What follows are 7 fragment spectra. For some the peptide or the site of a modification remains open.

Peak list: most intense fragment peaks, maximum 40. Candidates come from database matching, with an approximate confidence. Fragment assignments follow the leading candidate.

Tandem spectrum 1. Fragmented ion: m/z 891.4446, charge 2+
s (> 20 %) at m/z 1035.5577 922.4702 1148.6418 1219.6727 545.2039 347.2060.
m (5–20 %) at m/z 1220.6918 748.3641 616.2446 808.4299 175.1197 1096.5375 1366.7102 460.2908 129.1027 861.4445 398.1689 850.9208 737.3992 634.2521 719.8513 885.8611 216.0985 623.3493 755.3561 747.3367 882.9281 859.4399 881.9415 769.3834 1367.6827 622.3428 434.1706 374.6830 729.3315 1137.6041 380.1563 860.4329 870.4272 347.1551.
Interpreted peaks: 175.1197 = y1 +R; 347.2060 = y3 +AT; 460.2908 = y4 +I; 623.3493 = y5 +Y; 737.3992 = y6 +N; 808.4299 = y7 +A; 922.4702 = y8 +N; 1035.5577 = y9 +L; 1148.6418 = y10 +I; 1219.6727 = y11 +A; 1366.7102 = y12 +M(ox); 634.2521 = b6; 747.3367 = b7 +I; 860.4329 = b8 +L; 398.1689 = b4-H2O; 545.2039 = b5-H2O; 616.2446 = b6-H2O; 729.3315 = b7-H2O; 882.9281 = prec-NH3²⁺; 216.0985 = SQ internal; 434.1706 = ASQM(ox) internal
Peptide call: Q(deam)ASQM(ox)AILNANYIATR 95%

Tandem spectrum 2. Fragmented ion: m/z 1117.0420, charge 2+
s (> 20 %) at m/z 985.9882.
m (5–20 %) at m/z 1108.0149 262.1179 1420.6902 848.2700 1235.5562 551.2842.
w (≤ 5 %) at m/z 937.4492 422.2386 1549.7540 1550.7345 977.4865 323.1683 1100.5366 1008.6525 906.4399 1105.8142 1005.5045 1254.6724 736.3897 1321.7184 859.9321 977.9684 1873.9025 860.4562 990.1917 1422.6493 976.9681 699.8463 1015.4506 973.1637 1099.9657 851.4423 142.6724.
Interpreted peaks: 906.4399 = y8; 1005.5045 = y9 +V; 1235.5562 = y11 +DD; 1420.6902 = y13 +GK; 1549.7540 = y14 +E; 1873.9025 = y17 +PQV; 937.4492 = y17²⁺; 985.9882 = y18²⁺ +P; 262.1179 = b2 +FN; 976.9681 = y18-H2O²⁺; 977.4865 = y18-NH3²⁺; 1108.0149 = prec-NH3²⁺; 323.1683 = PPQ internal; 422.2386 = PPQV internal
Peptide call: FNPPQVEGKDDVTGEELTTR picked at isotope +1 90%

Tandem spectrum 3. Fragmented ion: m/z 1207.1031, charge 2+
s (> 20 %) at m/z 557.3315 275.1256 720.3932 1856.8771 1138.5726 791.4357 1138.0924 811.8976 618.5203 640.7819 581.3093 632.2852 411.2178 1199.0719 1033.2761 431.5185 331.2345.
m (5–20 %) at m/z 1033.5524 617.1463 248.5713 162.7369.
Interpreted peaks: 331.2345 = y3 +LAK; 557.3315 = y5 +PE; 720.3932 = y6 +Y; 791.4357 = y7 +A; 1033.5524 = y9 +LE; 1138.0924 = y20²⁺; 275.1256 = b2 +HH; 640.7819 = b11²⁺; 632.2852 = b11-NH3²⁺
Peptide call: HHQTYVNNANTVLEAYPELAK picked at isotope +1 75%; alternatively HHQTYVN(deam)NANTVLEAYPELAK 5%
The 1 Da shift has two readings: isotope or deamidation.

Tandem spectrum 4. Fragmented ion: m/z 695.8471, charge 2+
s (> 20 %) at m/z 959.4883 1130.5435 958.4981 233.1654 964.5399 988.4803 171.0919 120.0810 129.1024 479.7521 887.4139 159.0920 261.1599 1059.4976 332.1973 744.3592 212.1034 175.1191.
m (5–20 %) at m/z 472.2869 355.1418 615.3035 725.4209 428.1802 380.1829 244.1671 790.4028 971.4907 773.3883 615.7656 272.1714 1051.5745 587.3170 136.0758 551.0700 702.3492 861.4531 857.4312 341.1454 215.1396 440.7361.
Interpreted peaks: 175.1191 = y1 +R; 272.1714 = y2 +P; 472.2869 = y4 +TV; 587.3170 = y5 +D; 702.3492 = y6 +N(deam); 773.3883 = y7 +A; 887.4139 = y8 +N; 988.4803 = y9 +T; 1059.4976 = y10 +A; 1130.5435 = y11 +A; 261.1599 = b2 +FI; 332.1973 = b3 +A; 233.1654 = a2; 120.0810 = immonium F
Peptide call: FIAATNAN(deam)DTVPR 98%

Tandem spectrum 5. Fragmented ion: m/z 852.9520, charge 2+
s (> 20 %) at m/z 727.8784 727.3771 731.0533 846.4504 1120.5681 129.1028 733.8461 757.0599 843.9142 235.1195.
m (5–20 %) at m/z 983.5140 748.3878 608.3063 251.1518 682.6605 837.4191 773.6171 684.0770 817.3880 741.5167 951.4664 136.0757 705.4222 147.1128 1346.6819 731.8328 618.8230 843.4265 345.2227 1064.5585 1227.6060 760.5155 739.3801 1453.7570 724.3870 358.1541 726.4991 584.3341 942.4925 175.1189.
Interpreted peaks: 175.1189 = y1 +R; 345.2227 = y3 +VA; 846.4504 = y8; 983.5140 = y9 +H; 1120.5681 = y10 +H; 1453.7570 = y13 +PHV; 727.3771 = y13²⁺; 251.1518 = b2 +LH; 584.3341 = b5 +PHV; 608.3063 = PHVHH internal; 727.8784 = y13²⁺ iso1
Peptide call: LHPHVHHPAFADVAR picked at isotope +1 90%

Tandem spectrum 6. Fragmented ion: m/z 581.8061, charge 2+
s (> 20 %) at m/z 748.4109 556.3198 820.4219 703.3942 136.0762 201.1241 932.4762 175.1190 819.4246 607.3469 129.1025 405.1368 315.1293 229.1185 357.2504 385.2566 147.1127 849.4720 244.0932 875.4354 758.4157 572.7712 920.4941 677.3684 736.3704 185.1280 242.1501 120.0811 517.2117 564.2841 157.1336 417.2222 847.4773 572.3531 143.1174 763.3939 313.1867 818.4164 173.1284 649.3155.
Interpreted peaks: 175.1190 = y1 +R; 417.2222 = y3 +NQ; 564.2841 = y4 +F; 677.3684 = y5 +L; 748.4109 = y6 +A; 847.4773 = y7 +V; 244.0932 = b3 +GDA; 315.1293 = b4 +A; 242.1501 = AAV internal; 313.1867 = AAVA internal; 120.0811 = immonium F
Peptide call: GDAAVALFNQR picked at isotope +1 99%

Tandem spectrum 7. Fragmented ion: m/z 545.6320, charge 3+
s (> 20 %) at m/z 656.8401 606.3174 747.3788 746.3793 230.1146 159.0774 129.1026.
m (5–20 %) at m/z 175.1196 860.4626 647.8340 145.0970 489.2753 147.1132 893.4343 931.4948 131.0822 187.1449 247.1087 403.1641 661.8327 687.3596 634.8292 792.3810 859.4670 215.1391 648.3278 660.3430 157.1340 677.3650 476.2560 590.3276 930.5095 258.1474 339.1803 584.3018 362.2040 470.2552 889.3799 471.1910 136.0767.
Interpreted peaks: 175.1196 = y1 +R; 489.2753 = y4 +GEK; 590.3276 = y5 +T; 677.3650 = y6 +S; 339.1803 = y6²⁺; 792.3810 = y7 +D; 893.4343 = y8 +T; 660.3430 = y6-NH3; 470.2552 = b9-H2O²⁺; 145.0970 = a2
Peptide call: TADKLVLTDSTGEKR picked at isotope +1 90%

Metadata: The proteins had been digested by trypsin. Instrument: LTQ Orbitrap Elite (fragmentation by HCD).